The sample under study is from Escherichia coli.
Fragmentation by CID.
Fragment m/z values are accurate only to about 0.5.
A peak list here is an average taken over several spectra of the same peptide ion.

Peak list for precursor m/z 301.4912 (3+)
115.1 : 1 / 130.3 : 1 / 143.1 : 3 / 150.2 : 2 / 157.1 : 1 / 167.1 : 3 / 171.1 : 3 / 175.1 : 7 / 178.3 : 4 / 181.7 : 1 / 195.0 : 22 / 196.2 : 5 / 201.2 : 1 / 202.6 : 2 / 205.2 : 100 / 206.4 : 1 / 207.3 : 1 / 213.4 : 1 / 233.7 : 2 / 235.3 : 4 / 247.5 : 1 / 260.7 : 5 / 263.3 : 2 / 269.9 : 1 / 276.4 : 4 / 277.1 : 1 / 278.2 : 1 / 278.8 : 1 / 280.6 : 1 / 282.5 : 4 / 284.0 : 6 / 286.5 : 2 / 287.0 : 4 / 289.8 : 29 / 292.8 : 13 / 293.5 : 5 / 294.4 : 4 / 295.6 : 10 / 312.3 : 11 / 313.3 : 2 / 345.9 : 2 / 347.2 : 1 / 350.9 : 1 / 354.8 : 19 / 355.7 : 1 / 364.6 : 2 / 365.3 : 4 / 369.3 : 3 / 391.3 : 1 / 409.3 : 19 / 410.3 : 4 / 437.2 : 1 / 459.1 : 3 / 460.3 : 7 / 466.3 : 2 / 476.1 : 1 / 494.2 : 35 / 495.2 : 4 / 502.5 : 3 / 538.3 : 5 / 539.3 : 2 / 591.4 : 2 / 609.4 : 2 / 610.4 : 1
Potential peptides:
* GHVAEPHR, 0.99
Modified residues: none
Theoretical neutral mass: 901.4518 Da
Matched intensity: 61%
From protein: Acyl-CoA thioesterase 2 (tesB, P0AGG2)
Taxon: Escherichia coli
Peaks accounted for:
115.1 : 1 = none / 130.3 : 1 = none / 143.1 : 3 = none / 150.2 : 2 = none / 157.1 : 1 = none / 167.1 : 3 = a2 / 171.1 : 3 = none / 175.1 : 7 = y1 / 178.3 : 4 = none / 181.7 : 1 = none / 195.0 : 22 = b2 / 196.2 : 5 = none / 201.2 : 1 = none / 202.6 : 2 = none / 205.2 : 100 = y3^2+ / 206.4 : 1 = none / 207.3 : 1 = none / 213.4 : 1 = none / 233.7 : 2 = none / 235.3 : 4 = none / 247.5 : 1 = none / 260.7 : 5 = none / 263.3 : 2 = none / 269.9 : 1 = none / 276.4 : 4 = none / 277.1 : 1 = none / 278.2 : 1 = none / 278.8 : 1 = none / 280.6 : 1 = none / 282.5 : 4 = none / 284.0 : 6 = none / 286.5 : 2 = none / 287.0 : 4 = none / 289.8 : 29 = none / 292.8 : 13 = none / 293.5 : 5 = none / 294.4 : 4 = none / 295.6 : 10 = p-18^3+ / 312.3 : 11 = y2 / 313.3 : 2 = none / 345.9 : 2 = none / 347.2 : 1 = none / 350.9 : 1 = none / 354.8 : 19 = y6^2+ / 355.7 : 1 = none / 364.6 : 2 = none / 365.3 : 4 = b4 / 369.3 : 3 = none / 391.3 : 1 = none / 409.3 : 19 = y3 / 410.3 : 4 = y3 M+1 / 437.2 : 1 = none / 459.1 : 3 = none / 460.3 : 7 = none / 466.3 : 2 = none / 476.1 : 1 = none / 494.2 : 35 = b5 / 495.2 : 4 = b5 M+1 / 502.5 : 3 = none / 538.3 : 5 = y4 / 539.3 : 2 = y4 M+1 / 591.4 : 2 = none / 609.4 : 2 = none / 610.4 : 1 = none